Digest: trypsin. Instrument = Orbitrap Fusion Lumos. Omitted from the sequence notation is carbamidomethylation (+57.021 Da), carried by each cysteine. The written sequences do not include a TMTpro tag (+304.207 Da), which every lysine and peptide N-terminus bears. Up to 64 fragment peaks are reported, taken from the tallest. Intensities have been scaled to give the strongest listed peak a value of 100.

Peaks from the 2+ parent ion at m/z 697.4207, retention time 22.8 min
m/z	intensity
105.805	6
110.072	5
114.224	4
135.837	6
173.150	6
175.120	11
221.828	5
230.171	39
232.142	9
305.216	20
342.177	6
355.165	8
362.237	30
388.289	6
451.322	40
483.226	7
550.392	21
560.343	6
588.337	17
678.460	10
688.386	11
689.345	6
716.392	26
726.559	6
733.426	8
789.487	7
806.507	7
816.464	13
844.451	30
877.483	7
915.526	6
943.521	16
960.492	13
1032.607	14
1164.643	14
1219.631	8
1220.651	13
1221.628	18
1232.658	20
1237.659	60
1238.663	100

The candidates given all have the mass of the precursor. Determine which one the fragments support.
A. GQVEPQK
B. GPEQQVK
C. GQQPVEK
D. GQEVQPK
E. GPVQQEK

Answer B: GPEQQVK.

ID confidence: very high, 98%
Matched peaks:
  305.22 intact tag
  355.17 int PEQ
  362.24 b(1)
  451.32 y(1)
  483.23 int PEQQ
  550.39 y(2)
  560.34 a(3)
  588.34 b(3)
  716.39 b(4)
  789.49 y(4)-NH3
  806.51 y(4)
  844.45 b(5)
  915.53 a(6)
  943.52 b(6)
  1032.61 y(6)